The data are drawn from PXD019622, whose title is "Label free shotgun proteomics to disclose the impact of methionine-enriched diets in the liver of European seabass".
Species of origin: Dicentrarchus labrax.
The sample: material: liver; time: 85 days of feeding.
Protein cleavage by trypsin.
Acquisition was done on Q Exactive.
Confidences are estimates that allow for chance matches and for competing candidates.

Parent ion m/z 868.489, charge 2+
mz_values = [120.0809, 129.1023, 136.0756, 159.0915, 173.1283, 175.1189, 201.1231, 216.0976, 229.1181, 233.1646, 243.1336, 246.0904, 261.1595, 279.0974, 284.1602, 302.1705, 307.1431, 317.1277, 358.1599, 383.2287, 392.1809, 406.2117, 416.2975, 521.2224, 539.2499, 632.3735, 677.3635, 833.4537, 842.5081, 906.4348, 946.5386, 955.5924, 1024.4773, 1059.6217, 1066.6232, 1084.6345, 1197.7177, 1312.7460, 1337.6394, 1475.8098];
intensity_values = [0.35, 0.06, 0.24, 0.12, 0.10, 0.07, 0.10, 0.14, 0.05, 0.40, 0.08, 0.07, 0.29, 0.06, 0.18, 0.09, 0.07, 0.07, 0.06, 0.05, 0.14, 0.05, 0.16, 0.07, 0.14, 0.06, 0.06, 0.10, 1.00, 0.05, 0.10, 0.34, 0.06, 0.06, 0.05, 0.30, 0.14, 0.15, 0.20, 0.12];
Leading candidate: FLYDLELPITDKIR - confident
Modified residues: none
Calculated monoisotopic mass: 1734.9556 Da
Intensity explained: 74%
Cleavages seen: 9 of 13
Observed mass: 1734.963 Da
Residues the ladder does not order: F1-L2, P8-I9, T10-D11, K12-I13
Peak identities: F immonium (120.0809), Y immonium (136.0756), y1 (175.1189), internal DL-CO (201.1231), internal DL (229.1181), a2 (233.1646), internal LE (243.1336), b2 (261.1595), internal YD (279.0974), internal DLE (358.1599), internal LYD (392.1809), b3-H2O (406.2117), y3 (416.2975), internal YDLE (521.2224), b4 (539.2499), y5 (632.3735), y7 (842.5081), y8 (955.5924), y9-H2O (1066.6232), y9 (1084.6345), y10 (1197.7177), y11 (1312.7460), y12 (1475.8098)
Looks chimeric with: SQFGANAILGVSLAVC[+57.0215]K, 2+, precursor 867.97. Ions: b2 (216.0976), y2 (307.1431), y6 (677.3635), y8 (833.4537), y9 (946.5386), y10 (1059.6217)